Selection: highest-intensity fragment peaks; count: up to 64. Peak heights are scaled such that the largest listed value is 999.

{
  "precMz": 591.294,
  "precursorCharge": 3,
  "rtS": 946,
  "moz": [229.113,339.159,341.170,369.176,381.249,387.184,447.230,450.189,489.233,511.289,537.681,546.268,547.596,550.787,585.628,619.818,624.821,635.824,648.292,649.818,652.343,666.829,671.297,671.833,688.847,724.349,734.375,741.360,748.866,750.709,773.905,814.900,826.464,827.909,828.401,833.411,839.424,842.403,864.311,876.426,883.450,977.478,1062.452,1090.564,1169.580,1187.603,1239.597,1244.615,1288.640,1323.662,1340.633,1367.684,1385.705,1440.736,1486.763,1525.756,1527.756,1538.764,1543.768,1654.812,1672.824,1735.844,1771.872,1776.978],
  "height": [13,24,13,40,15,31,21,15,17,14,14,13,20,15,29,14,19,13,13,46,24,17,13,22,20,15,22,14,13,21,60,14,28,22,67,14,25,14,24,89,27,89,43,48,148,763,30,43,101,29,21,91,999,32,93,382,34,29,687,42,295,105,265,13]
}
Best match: VEGTPTPITSHSTSVMK
P(correct): 99%
Mods: none | Formula: C75H126N20O27S | Calculated monoisotopic mass: 1770.8822 Da | Bonds covered: 10 of 16 | Protein: Mannose-1-phosphate guanyltransferase (PDIGIT_LOCUS3410, A0A9W4U8L5) | Taxon: Periconia digitata | Observed mass: 1770.860 Da | Order not shown by the fragments: S10-H11, S12-K17
Peak annotations: 652.34 -> y6, 876.43 -> y8, 977.48 -> y9, 489.23 -> y9^2+, 1090.56 -> y10, 1187.60 -> y11, 1288.64 -> y12, 1385.71 -> y13, 1486.76 -> y14, 1543.77 -> y15, 1672.82 -> y16, 387.18 -> b4, 447.23 -> y4-NH3, 1169.58 -> y11-H2O, 635.82 -> y12-H2O^2+, 1367.68 -> y13-H2O, 1525.76 -> y15-H2O, 1654.81 -> y16-H2O, 827.91 -> y16-H2O^2+, 828.40 -> y16-NH3^2+, 369.18 -> b4-H2O, 585.63 -> precursor-NH3^3+

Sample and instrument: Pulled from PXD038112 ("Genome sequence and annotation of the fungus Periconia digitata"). The sample was taken from Periconia digitata. Sample conditions: strain: Y3 (CNCM I-4278); material: mycelium. The peptides come from proteins digested with trypsin. Instrument used: timsTOF Pro.